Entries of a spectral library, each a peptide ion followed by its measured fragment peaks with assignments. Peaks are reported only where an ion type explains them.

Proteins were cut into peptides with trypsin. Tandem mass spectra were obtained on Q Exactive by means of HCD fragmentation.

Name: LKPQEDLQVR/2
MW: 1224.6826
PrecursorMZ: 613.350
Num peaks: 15
86.097 178 immonium L/I
101.072 63 immonium Q
175.119 99 y(1)
226.119 127 PQ internal
228.135 34 QV internal
242.187 143 b(2)
355.163 28 PQE internal
484.250 86 y(8)-17^2+
492.760 999 y(8)^2+
515.330 47 y(4)
556.808 91 y(9)^2+
630.361 31 y(5)
759.401 91 y(6)
887.459 58 y(7)
984.512 556 y(8)
Probability: 99%